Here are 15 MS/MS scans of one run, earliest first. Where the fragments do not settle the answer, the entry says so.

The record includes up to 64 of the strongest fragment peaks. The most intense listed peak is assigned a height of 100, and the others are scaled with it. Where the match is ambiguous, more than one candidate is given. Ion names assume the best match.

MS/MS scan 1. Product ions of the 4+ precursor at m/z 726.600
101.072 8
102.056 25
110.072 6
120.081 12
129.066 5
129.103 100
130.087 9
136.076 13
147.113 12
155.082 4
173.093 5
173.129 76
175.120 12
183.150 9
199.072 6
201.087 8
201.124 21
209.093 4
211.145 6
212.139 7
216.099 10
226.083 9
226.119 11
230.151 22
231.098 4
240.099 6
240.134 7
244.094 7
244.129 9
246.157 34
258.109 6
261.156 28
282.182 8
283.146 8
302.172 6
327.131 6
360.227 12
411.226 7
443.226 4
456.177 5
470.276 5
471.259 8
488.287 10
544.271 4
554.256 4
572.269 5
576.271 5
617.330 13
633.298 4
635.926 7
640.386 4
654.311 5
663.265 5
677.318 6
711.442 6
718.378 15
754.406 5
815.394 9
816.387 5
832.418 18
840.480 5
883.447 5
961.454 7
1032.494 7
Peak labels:
ion	m/z
y1-H2O	129.103
a2	173.129
y2	261.156
imm. E	102.056
b2	201.124
y7	832.418
y6	718.378
y5	617.330
y3	360.227
y1	147.113
y4	488.287
y1-NH3	130.087
y2-NH3	244.129
y7-NH3	815.394
imm. Q	101.072
y4-NH3	471.259
int(PLA)	282.182
int(PLAE)	411.226
y9	1032.494
y8	961.454
b3	302.172
b7	711.442
b8	840.480
y10-H2O^2	572.269
y4-H2O	470.276
int(PLAENE)	654.311
Plausible peptides:
1. SLTKPLAENEEGEKQ(deam)SEAENTEQVNK | tentative
2. SLTKPLAEN(deam)EEGEKQSEAENTEQVNK | tentative
3. SLTKPLAENEEGEKQSEAENTEQVNK picked at isotope +1 | speculative
Source protein: Protein FAM114A2 (FAM114A2, Q9NRY5)
Observed mass: 2902.371 Da

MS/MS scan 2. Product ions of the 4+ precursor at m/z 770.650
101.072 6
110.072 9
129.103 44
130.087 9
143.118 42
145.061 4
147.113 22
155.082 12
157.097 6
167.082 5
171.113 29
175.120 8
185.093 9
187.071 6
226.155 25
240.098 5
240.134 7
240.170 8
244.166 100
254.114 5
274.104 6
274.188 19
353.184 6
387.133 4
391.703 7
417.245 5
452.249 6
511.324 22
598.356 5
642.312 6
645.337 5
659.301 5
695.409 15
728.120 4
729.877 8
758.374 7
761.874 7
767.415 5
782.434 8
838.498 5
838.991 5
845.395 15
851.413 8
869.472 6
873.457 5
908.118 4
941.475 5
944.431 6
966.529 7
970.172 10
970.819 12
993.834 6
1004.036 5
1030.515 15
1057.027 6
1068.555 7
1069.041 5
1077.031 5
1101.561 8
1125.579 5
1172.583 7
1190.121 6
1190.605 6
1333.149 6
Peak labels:
ion	m/z
y2	244.166
y1-H2O	129.103
a2	143.118
b2	171.113
y2-H2O	226.155
y1	147.113
y5	511.324
y7	695.409
int(PG)	155.082
y27^3	970.172
y1-NH3	130.087
int(PS)	185.093
y8	782.434
y10	966.529
b3-H2O	240.134
int(PS-CO)	157.097
imm. Q	101.072
y9	869.472
y28^3	993.834
int(PSPGL)	452.249
y22^2	1190.121
b9	944.431
b19^2	1057.027
int(GE)	187.071
int(SGE)	274.104
b25^2	1333.149
y19^2	1004.036
y21^2	1125.579
int(PS-H2O)	167.082
y6	598.356
y16^2	838.498
int(SG)	145.061
b26^3	908.118
Plausible peptides:
1. VASGEQKEDQSEDKKRPSLPSSPSPGLPK picked at isotope +1 | good
Elemental formula: C130H216N38O48
Monoisotopic mass: 3077.5629 Da
Bond coverage: 17 of 28
Source protein: Transforming growth factor beta-1-induced transcript 1 protein (TGFB1I1, O43294)
Observed mass: 3078.571 Da (M+1 peak)

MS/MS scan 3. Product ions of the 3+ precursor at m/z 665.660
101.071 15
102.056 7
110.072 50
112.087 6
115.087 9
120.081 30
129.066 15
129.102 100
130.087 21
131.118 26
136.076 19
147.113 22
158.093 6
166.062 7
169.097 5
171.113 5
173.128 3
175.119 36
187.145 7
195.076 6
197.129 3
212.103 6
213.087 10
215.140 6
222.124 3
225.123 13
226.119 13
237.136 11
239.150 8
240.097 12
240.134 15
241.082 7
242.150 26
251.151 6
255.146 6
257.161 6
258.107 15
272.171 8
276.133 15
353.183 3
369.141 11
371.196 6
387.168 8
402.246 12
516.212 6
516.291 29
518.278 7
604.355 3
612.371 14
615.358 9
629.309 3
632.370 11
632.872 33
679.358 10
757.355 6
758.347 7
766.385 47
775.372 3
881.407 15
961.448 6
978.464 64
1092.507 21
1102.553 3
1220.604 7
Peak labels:
ion	m/z
y9	978.464
y7	766.385
y1	175.119
imm. F	120.081
y5	516.291
b2	242.150
y10	1092.507
imm. Y	136.076
y8	881.407
imm. Q	101.071
b2-NH3	225.123
y4	402.246
y6	679.358
y11	1220.604
imm. E	102.056
b6-NH3	757.355
imm. R-NH3	112.087
y2-NH3	257.161
b3	371.196
y1-NH3	158.093
b3-H2O	353.183
Plausible peptides:
1. IQEQFQKNPDSYNGAVR picked at isotope +1 | tentative
2. IQEQFQ(deam)KNPDSYNGAVR | speculative
3. IQEQ(deam)FQKNPDSYNGAVR | speculative
Source protein: NudC domain-containing protein 3 (NUDCD3, Q8IVD9)
Observed mass: 1993.958 Da (M+1 peak)

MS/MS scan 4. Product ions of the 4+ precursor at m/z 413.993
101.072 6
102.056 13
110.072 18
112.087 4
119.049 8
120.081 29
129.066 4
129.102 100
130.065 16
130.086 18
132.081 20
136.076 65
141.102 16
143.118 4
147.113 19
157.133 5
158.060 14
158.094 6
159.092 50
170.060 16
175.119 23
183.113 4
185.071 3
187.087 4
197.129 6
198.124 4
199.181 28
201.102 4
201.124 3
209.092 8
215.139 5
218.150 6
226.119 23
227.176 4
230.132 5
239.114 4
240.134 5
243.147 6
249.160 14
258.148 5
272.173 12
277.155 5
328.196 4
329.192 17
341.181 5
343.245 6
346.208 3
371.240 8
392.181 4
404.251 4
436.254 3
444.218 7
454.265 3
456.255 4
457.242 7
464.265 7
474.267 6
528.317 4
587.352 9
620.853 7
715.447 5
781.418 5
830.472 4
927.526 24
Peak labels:
ion	m/z
y1-H2O	129.102
imm. W	159.092
a2	199.181
y8	927.526
y1	147.113
y1-NH3	130.086
y5	587.352
y8^2	464.265
y11^2	620.853
y4-NH3	457.242
y4	474.267
imm. Q	101.072
y2	218.150
int(KPD)	341.181
y6	715.447
y4-H2O	456.255
y7	830.472
y9^2	528.317
y3-H2O	328.196
b2	227.176
y3	346.208
y2-NH3	201.124
int(PDKL)	454.265
Plausible peptides:
1. LLWANKPDKLQQAK | firm
Elemental formula: C76H125N21O20
Monoisotopic mass: 1651.9410 Da
Bond coverage: 11 of 13
Source protein: Sorting nexin-1 (SNX1, Q13596)
Observed mass: 1651.943 Da

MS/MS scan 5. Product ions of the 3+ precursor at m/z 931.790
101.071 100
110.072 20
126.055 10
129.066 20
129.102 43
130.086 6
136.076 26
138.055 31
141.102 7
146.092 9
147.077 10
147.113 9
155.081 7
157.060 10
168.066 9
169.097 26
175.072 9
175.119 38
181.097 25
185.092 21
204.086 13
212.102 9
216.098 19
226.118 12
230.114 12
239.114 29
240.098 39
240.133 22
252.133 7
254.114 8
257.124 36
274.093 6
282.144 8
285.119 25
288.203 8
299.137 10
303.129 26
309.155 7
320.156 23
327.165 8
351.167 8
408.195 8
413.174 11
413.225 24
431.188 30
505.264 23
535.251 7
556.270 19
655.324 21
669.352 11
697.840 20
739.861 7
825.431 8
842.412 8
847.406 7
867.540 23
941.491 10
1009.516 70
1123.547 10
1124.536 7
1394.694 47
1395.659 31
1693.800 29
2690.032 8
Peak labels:
ion	m/z
imm. Q	101.071
y9	1009.516
y13	1394.694
y1	175.119
b4	431.188
y16	1693.800
b3	303.129
b3-H2O	285.119
y3	413.225
y9^2	505.264
int(PAA)	240.133
y5	655.324
y13^2	697.840
imm. H	110.072
int(PAASTQ)	556.270
int(AAS)	230.114
b4-H2O	413.174
int(SNP)	299.137
y10	1123.547
b2-H2O	157.060
a2	147.077
int(AAS-H2O)	212.102
b2	175.072
int(PAAS)	327.165
y7	825.431
y22-NH3^2	1124.536
y14-NH3^2	739.861
y16^2	847.406
Plausible peptides:
1. SSQQPAASTQLPTTPSSNPSGLNQHTR picked at isotope +1 | good
Elemental formula: C114H186N38O44
Monoisotopic mass: 2791.3485 Da
Bond coverage: 11 of 26
Source protein: Peptide-N(4)-(N-acetyl-beta-glucosaminyl)asparagine amidase (NGLY1, Q96IV0)
Observed mass: 2792.348 Da (M+1 peak)

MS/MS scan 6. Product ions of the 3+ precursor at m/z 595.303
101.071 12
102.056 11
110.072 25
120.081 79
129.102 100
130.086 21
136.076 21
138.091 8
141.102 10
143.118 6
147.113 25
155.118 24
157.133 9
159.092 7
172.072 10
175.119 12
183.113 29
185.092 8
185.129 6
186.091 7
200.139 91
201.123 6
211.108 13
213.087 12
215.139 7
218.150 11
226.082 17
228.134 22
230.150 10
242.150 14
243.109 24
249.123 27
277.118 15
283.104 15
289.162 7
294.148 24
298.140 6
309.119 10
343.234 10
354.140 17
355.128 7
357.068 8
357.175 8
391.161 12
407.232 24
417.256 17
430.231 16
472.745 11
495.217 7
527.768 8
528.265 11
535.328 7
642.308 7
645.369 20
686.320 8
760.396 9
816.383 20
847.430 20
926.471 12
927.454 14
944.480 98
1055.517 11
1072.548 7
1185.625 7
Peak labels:
ion	m/z
y1-H2O	129.102
y8	944.480
a2	200.139
y1	147.113
int(NGA)	243.109
b2	228.134
y1-NH3	130.086
y7	847.430
y5	645.369
y3	417.256
int(GAL)	242.150
y8-NH3	927.454
b2-NH3	211.108
y8-H2O	926.471
imm. Q	101.071
y9-NH3^2	528.265
y9-NH3	1055.517
y8^2	472.745
imm. E	102.056
y6	760.396
b3	357.175
y9-H2O^2	527.768
y9	1072.548
y10	1185.625
Plausible peptides:
1. NLENGALQPSDLDRNK | firm
Elemental formula: C73H122N24O28
Monoisotopic mass: 1782.8860 Da
Bond coverage: 10 of 15
Source protein: Serine/threonine-protein kinase 24 (STK24, Q9Y6E0)
Observed mass: 1782.887 Da

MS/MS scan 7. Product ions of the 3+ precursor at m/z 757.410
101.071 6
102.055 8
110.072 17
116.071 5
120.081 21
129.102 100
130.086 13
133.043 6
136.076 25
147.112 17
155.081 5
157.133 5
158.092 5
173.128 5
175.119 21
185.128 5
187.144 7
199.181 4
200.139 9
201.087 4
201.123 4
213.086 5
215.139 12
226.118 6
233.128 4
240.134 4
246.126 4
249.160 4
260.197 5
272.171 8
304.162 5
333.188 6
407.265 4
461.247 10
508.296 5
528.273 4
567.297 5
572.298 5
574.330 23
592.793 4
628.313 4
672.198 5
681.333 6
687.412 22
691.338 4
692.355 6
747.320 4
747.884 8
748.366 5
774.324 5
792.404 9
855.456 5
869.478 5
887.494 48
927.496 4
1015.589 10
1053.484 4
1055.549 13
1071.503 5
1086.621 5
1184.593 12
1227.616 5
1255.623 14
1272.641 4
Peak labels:
ion	m/z
y8	887.494
y5	574.330
y6	687.412
y1	175.119
b11	1255.623
b9	1055.549
b10	1184.593
y4	461.247
y9	1015.589
int(AK)	200.139
b14^2	792.404
b13-H2O^2	747.884
imm. E	102.055
b12^2	692.355
y3	333.188
imm. Q	101.071
y8-H2O	869.478
b2	185.128
a2	157.133
y10	1086.621
y1-NH3	158.092
b13-NH3^2	748.366
y9^2	508.296
b7	855.456
b9^2	528.273
b10^2	592.793
b11^2	628.313
int(EA)	201.087
Plausible peptides:
1. LAKERQEAEEAKEALLQASR | firm
Elemental formula: C95H164N30O34
Monoisotopic mass: 2269.2026 Da
Bond coverage: 11 of 19
Source protein: Moesin (MSN, P26038)
Observed mass: 2269.208 Da

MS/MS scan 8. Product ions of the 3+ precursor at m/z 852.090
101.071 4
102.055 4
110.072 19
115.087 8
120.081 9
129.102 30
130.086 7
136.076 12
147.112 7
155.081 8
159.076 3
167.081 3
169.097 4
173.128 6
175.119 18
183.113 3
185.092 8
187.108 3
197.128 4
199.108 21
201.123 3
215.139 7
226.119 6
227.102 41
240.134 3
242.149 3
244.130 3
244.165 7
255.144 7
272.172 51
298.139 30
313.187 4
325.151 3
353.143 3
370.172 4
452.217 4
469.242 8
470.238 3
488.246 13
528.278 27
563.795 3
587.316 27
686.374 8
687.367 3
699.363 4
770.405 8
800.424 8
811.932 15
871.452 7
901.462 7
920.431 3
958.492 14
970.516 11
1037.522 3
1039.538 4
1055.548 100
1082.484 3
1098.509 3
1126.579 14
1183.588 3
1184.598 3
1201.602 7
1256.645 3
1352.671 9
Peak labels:
ion	m/z
y10	1055.548
y2	272.172
int(PE)	227.102
int(PEA)	298.139
y10^2	528.278
y5	587.316
int(PE-CO)	199.108
y1	175.119
y11	1126.579
y9	958.492
y4	488.246
b9	970.516
y13	1352.671
int(PG)	155.081
y7	800.424
y6	686.374
b7	770.405
int(PGTNV)	469.242
int(SP)	185.092
y2-NH3	255.144
b8	871.452
b12	1201.602
y8	901.462
int(APG)	226.119
int(TV-CO)	173.128
int(AP)	169.097
b10-H2O	1039.538
int(PGTN)	370.172
b6	699.363
imm. Q	101.071
imm. E	102.055
int(LQA)	313.187
int(VSG)	244.130
int(VS)	187.108
b12-H2O M+1	1184.598
b12-H2O	1183.588
int(LQ)	242.149
int(TV-H2O)	183.113
y11^2	563.795
b2-H2O	240.134
int(TV)	201.123
int(SP-H2O)	167.081
y10-H2O	1037.522
int(GT)	159.076
y4-H2O	470.238
Plausible peptides:
1. KELQAEATVSGSPEAPGTNVVSEPR picked at isotope +1 | good
Elemental formula: C107H177N31O41
Monoisotopic mass: 2552.2718 Da
Bond coverage: 15 of 24
Source protein: UBX domain-containing protein 6 (UBXN6, Q9BZV1)
Observed mass: 2553.248 Da (M+1 peak)

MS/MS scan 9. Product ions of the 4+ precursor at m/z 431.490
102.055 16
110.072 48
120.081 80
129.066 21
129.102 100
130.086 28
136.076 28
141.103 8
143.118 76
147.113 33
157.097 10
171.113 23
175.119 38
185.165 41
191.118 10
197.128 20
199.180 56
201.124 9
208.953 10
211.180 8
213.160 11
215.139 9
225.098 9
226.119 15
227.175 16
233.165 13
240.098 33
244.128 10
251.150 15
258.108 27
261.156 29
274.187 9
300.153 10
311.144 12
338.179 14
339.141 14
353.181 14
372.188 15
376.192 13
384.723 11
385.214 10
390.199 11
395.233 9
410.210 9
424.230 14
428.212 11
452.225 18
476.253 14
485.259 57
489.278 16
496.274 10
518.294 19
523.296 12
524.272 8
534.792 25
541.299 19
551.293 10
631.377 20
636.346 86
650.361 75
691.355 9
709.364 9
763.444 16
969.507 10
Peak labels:
ion	m/z
y1-H2O	129.102
a2	143.118
y9^2	485.259
imm. H	110.072
y1	147.113
y2	261.156
y1-NH3	130.086
y10^2	534.792
b2	171.113
y5	631.377
b5	541.299
y4	518.294
imm. E	102.055
y3-H2O	372.188
y9-H2O^2	476.253
int(GGSH)	339.141
y6^2	384.723
b4	428.212
y3	390.199
y9	969.507
b3	300.153
y2-NH3	244.128
b5-NH3	524.272
Plausible peptides:
1. GLEQLLVGGSHLKENK picked at isotope +1 | fair
2. GLEQ(deam)LLVGGSHLKENK | speculative
A deamidated peptide is hard to tell from a heavier isotope of the unmodified one.
Source protein: Collagen alpha-1(VI) chain (COL6A1, P12109)
Observed mass: 1721.931 Da (M+1 peak)

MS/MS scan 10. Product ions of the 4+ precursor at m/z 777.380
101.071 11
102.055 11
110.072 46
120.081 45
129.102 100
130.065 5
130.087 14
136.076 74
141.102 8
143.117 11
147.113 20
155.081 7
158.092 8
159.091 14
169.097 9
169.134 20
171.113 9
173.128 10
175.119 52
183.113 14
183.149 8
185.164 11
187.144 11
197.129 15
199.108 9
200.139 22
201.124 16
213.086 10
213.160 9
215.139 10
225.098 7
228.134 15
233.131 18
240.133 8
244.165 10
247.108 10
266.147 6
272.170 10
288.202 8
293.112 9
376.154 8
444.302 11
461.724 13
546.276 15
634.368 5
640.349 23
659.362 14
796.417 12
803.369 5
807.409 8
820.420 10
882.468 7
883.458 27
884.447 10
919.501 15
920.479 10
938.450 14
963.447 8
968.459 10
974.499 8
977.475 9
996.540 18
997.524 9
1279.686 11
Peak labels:
ion	m/z
y1	175.119
imm. H	110.072
imm. F	120.081
y7	883.458
y11^2	640.349
y8	996.540
y4	546.276
y5	659.362
b8^2	461.724
y6	796.417
imm. Q	101.071
y11	1279.686
b7	807.409
y1-NH3	158.092
y6^3	266.147
Plausible peptides:
1. KIAQNDHDLGDM(ox)STVADPSVISHLFSHR | good
Elemental formula: C132H208N40O45S
Monoisotopic mass: 3105.4938 Da
Bond coverage: 9 of 27
Source protein: Acetyl-coenzyme A synthetase, cytoplasmic (ACSS2, Q9NR19)
Observed mass: 3105.491 Da

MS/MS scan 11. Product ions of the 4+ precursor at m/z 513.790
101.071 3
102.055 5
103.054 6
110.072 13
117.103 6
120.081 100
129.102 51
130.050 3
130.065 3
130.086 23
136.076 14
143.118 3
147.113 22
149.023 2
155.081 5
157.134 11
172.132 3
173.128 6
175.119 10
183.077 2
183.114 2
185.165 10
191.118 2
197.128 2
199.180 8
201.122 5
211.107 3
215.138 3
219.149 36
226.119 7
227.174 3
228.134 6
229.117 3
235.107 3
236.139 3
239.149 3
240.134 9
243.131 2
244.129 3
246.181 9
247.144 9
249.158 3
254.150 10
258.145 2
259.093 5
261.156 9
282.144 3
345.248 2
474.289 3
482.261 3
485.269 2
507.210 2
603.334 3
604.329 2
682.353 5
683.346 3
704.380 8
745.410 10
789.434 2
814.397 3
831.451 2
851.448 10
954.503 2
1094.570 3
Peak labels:
ion	m/z
imm. F	120.081
y1-H2O	129.102
a2	219.149
y1-NH3	130.086
y1	147.113
y7	851.448
b2	247.144
y2	246.181
int(KE-H2O)	240.134
y6	704.380
int(IL-CO)	199.180
int(VQ)	228.134
y3^2	173.128
int(EE)	259.093
imm. E	102.055
int(LD-CO)	201.122
int(EI-CO)	215.138
int(LD)	229.117
int(DK)	244.129
imm. Q	101.071
y9	1094.570
int(IL)	227.174
y4	474.289
y5	603.334
int(VQKE)	485.269
int(EI)	243.131
y10^2	604.329
int(FTEE)	507.210
y3	345.248
b13^2	789.434
int(KE)	258.145
Plausible peptides:
1. VFVQKEILDKFTEEVVK picked at isotope +1 | good
2. VFVQ(deam)KEILDKFTEEVVK | speculative
A deamidated peptide is hard to tell from a heavier isotope of the unmodified one.
Elemental formula: C96H155N21O28
Monoisotopic mass: 2050.1350 Da
Bond coverage: 10 of 16
Source protein: 4-trimethylaminobutyraldehyde dehydrogenase (ALDH9A1, P49189)
Observed mass: 2051.131 Da (M+1 peak)

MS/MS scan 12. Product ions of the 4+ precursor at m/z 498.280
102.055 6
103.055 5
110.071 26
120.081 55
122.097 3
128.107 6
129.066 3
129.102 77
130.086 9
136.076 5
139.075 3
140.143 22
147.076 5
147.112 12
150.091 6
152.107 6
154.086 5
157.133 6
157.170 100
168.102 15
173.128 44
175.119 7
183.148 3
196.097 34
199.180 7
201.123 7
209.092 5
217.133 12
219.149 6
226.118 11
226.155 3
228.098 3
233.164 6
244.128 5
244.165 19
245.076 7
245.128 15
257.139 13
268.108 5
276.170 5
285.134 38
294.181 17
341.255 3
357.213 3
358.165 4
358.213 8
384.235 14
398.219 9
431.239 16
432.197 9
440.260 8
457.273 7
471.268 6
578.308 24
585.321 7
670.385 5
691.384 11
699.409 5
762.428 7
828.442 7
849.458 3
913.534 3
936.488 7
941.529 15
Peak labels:
ion	m/z
y1-H2O	129.102
imm. F	120.081
imm. H	110.071
y4	578.308
y2	294.181
y3	431.239
b8	941.529
y1	147.112
y5	691.384
b2-H2O	226.118
int(IFH)	398.219
y1-NH3	130.086
y8	936.488
y6	762.428
b7	828.442
b8^2	471.268
imm. E	102.055
y2-H2O	276.170
b2	244.128
b6	699.409
y7	849.458
a8	913.534
b3	357.213
int(LKV)	341.255
Plausible peptides:
1. DKLKVDELISSAIFHFK | firm
Elemental formula: C93H148N22O26
Monoisotopic mass: 1989.0935 Da
Bond coverage: 13 of 16
Source protein: Interferon-induced protein with tetratricopeptide repeats 5 (IFIT5, Q13325)
Observed mass: 1989.091 Da

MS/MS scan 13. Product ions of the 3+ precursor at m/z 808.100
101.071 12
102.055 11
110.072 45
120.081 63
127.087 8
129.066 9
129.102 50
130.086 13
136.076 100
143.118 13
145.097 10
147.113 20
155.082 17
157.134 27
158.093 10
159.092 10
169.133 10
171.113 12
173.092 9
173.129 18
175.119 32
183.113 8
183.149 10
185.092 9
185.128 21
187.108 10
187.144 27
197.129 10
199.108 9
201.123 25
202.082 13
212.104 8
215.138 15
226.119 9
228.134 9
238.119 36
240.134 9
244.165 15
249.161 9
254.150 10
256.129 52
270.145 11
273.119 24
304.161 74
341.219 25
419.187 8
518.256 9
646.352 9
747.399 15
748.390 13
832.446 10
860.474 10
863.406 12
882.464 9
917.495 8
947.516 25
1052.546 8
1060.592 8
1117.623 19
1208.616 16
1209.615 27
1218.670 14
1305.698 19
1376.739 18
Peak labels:
ion	m/z
y2	304.161
b3-H2O	256.129
y1	175.119
y8	947.516
int(SNA)	273.119
y12	1305.698
y10	1117.623
y13	1376.739
b2-H2O	155.082
y6	747.399
y11	1218.670
imm. E	102.055
a2	145.097
y7	860.474
y1-NH3	158.093
y16^2	832.446
b2	173.092
y4	518.256
y5	646.352
y3	419.187
y9	1060.592
y18^2	917.495
Plausible peptides:
1. ATTLSNAVSSLASTGLSLTKVDER picked at isotope +1 | good
Elemental formula: C101H177N29O39
Monoisotopic mass: 2420.2758 Da
Bond coverage: 16 of 23
Source protein: Phosphatidylinositol-binding clathrin assembly protein (PICALM, Q13492)
Observed mass: 2421.278 Da (M+1 peak)

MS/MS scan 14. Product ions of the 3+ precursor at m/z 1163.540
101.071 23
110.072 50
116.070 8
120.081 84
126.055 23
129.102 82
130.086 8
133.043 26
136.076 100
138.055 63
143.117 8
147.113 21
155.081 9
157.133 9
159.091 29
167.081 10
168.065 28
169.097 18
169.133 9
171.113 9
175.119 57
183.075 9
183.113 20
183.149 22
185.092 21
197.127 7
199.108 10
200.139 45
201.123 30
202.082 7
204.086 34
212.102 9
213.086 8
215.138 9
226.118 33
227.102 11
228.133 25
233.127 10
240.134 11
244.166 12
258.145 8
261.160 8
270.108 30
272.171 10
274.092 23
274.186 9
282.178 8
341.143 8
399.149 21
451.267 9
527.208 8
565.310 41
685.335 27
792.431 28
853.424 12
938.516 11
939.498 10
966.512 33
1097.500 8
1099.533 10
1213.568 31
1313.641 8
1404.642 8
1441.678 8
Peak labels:
ion	m/z
imm. Y	136.076
imm. F	120.081
y1	175.119
a2	200.139
y4	565.310
b8	966.512
y9	1213.568
int(PGD)	270.108
imm. W	159.091
y6	792.431
b5	685.335
imm. C(cam)	133.043
b2	228.133
imm. Q	101.071
int(PGDE)	399.149
b7	853.424
a8	938.516
y8	1099.533
y7	939.498
y3	451.267
int(PGDEQ)	527.208
int(PAL)	282.178
Plausible peptides:
1. NIWRDPALC(cam)C(cam)YLSPGDEQVNC(cam)FNINYLR picked at isotope +1 | fair
2. NIWRDPALC(cam)C(cam)YLSPGDEQ(deam)VNC(cam)FNINYLR | speculative
Source protein: Extracellular matrix protein 1 (ECM1, Q16610)
Observed mass: 3487.598 Da (M+1 peak)

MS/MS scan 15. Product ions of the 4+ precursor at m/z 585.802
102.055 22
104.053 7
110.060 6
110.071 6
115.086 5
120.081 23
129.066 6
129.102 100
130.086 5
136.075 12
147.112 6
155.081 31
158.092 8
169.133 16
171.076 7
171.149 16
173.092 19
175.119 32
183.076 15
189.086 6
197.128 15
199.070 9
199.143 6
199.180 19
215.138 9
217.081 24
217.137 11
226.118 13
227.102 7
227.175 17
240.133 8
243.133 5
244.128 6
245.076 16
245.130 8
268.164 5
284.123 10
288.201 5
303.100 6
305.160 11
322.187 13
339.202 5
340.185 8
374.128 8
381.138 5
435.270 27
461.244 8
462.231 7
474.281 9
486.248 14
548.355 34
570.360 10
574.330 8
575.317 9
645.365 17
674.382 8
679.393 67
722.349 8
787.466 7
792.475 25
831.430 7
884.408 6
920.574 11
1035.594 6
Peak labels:
ion	m/z
y5	679.393
y4	548.355
y1	175.119
y3	435.270
y6	792.475
imm. F	120.081
a1	102.055
a2	173.092
b2-H2O	183.076
y2	322.187
y2-NH3	305.160
y7	920.574
b3-H2O	284.123
y1-NH3	158.092
imm. M	104.053
y8	1035.594
Plausible peptides:
1. EATDEELEKM(ox)LDKIMIIFR | good
Elemental formula: C102H170N24O34S2
Monoisotopic mass: 2339.1753 Da
Bond coverage: 8 of 18
Source protein: Cullin-4B (CUL4B, Q13620)
Observed mass: 2339.179 Da

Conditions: Species: Homo sapiens. Sample details: material: primary fibroblasts; treatment: untreated control; extract: cytoplasmic fraction; method: LC-MS/MS data-dependent, Q Exactive, label-free. Enzyme used for proteolysis: trypsin. Fragmentation by HCD.